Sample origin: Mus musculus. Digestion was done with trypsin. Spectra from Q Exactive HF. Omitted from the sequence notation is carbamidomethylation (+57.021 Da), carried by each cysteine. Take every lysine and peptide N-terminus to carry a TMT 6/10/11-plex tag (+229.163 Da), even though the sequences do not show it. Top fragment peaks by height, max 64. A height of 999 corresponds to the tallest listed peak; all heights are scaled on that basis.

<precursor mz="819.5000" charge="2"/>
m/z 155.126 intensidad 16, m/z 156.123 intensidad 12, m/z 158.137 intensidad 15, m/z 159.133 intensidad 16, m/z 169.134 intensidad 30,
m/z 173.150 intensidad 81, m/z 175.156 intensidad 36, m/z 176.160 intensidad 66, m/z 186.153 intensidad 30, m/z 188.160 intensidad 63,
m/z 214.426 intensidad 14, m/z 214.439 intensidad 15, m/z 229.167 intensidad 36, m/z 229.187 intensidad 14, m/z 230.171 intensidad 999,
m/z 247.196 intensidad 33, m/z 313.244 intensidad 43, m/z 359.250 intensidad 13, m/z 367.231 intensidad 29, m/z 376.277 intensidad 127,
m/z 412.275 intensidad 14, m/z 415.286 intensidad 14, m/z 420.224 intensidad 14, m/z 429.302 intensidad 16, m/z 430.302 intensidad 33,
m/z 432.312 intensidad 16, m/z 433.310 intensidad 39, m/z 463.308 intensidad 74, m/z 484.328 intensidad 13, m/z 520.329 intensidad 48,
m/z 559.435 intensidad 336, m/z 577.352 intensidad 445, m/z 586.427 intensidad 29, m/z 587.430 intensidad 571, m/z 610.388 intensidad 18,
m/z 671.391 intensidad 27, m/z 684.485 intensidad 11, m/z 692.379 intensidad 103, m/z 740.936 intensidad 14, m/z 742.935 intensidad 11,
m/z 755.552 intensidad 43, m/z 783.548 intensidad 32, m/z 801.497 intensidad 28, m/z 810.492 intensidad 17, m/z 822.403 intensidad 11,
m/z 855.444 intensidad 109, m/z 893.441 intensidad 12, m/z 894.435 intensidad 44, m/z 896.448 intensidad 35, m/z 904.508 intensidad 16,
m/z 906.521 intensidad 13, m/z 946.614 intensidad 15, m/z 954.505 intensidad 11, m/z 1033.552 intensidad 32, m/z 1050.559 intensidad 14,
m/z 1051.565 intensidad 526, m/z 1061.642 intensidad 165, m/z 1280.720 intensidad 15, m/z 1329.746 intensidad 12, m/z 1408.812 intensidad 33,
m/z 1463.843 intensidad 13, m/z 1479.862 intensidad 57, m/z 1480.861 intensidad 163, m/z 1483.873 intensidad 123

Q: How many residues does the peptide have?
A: The peptide has 9 residues.

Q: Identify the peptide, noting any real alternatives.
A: KPVYDGGSK, confident

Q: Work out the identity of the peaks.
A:
376.277  y1
463.308  y2
520.329  y3
577.352  y4
692.379  y5
855.444  y6
954.505  y7
1051.565  y8
587.430  b1
684.485  b2
783.548  b3
946.614  b4
1061.642  b5
359.250  y1-NH3
1033.552  y8-H2O
559.435  a1
755.552  a3
810.492  precursor-H2O(2+)
230.171  cleaved tag

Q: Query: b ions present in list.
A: b1, b2, b3, b4 and b5.